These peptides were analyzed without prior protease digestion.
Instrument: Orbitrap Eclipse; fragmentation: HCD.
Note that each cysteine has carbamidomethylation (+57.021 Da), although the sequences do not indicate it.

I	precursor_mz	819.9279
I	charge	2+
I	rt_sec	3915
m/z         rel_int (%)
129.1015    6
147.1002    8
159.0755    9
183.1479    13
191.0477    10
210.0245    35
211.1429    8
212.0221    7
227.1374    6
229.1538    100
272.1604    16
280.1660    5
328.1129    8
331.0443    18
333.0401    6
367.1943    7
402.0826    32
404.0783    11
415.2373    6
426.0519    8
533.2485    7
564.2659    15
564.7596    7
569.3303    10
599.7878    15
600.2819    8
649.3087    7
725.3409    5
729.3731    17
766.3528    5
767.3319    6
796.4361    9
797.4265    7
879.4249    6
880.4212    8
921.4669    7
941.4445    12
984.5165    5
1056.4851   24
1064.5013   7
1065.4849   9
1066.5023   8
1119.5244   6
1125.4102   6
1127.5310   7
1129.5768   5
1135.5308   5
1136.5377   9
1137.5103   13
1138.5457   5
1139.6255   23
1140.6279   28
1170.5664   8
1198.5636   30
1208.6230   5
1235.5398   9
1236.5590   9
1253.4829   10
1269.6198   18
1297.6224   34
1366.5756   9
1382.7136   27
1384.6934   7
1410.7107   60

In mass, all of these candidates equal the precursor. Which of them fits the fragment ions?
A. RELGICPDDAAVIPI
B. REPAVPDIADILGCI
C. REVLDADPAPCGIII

It is A, RELGICPDDAAVIPI.

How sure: near certain, 99%
Fragment assignments: 211.1429: y2-H2O | 229.1538: y2 | 328.1129: internal PDD | 564.2659: b10 2+ | 569.3303: b5 | 599.7878: b11 2+ | 649.3087: b12 2+ | 729.3731: b6 | 941.4445: b8 | 1056.4851: b9 | 1127.5310: b10 | 1170.5664: a11 | 1198.5636: b11 | 1297.6224: b12 | 1382.7136: a13 | 1410.7107: b13